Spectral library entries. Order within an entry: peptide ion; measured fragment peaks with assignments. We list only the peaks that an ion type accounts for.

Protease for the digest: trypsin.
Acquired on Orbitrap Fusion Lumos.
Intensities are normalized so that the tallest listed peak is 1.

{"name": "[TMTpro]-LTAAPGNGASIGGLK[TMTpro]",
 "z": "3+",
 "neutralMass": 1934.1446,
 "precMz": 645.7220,
 "data": [[1144.626, 0.025, "b10+"], [1126.614, 0.078, "b10-H2O+"], [1057.595, 0.031, "b9+"], [986.557, 0.027, "b8+"], [929.531, 0.029, "b7+"], [878.560, 0.082, "y6+"], [815.493, 0.051, "b6+"], [791.530, 0.058, "y5+"], [678.445, 0.597, "y4+"], [661.419, 1.000, "b4+"], [633.424, 0.058, "a4+"], [621.424, 0.197, "y3+"], [590.382, 0.255, "b3+"], [572.372, 0.027, "b3-H2O+"], [564.403, 0.086, "y2+"], [519.345, 0.059, "b2+"], [484.215, 0.028, "internal PGNGAS"], [451.319, 0.335, "y1+"], [418.298, 0.066, "b1+"], [397.182, 0.047, "internal PGNGA"], [326.145, 0.129, "internal PGNG"], [305.213, 0.025, "tag ion"], [269.123, 0.079, "internal PGN"]]}
Confidence in the match: 99%